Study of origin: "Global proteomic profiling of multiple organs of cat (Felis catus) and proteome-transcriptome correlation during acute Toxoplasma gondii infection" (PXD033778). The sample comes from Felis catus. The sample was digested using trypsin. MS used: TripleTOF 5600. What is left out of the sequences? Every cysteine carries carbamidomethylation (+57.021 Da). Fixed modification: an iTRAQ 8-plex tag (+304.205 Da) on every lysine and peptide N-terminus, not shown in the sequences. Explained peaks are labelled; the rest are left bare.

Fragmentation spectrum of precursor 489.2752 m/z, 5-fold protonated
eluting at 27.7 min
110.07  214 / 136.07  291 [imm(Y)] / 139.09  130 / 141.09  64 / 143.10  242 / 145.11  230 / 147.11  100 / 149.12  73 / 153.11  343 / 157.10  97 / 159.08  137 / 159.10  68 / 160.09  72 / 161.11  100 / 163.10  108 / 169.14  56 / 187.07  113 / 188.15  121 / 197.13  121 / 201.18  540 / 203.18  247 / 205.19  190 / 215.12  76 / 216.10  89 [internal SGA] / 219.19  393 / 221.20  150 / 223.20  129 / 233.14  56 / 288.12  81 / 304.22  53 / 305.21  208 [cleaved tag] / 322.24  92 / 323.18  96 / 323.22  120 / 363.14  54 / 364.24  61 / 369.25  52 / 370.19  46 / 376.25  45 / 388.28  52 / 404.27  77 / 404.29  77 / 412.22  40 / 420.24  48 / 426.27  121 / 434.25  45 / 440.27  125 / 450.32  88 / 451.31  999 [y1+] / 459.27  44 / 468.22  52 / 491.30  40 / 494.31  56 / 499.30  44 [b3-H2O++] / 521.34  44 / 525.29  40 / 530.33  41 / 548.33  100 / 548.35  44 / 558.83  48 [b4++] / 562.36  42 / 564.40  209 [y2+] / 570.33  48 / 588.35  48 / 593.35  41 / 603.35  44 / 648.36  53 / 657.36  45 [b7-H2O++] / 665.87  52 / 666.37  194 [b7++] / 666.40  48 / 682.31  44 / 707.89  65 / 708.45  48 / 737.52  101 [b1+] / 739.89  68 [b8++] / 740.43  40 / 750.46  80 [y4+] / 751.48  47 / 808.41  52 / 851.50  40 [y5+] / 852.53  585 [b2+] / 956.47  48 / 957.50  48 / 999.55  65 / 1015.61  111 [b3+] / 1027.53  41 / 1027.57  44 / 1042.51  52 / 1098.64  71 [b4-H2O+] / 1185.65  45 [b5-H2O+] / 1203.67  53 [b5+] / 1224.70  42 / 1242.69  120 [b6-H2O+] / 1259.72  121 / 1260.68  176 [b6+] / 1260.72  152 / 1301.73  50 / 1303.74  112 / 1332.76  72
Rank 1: KDYTSGAM[+15.9949]LTGELK (99%)
Modifications: oxidation on M8 | Chemical formula: C86[13C]21H180N25[15N]3O33S | Calculated monoisotopic mass: 2441.3604 Da | Error: -8.5 ppm | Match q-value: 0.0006 | From protein: Tryptophan--tRNA ligase, cytoplasmic (WARS1, A0ABI7XNA1) | Species: Felis catus | Precursor neutral mass: 2441.340 Da | Stretches of unproven order: G11-E12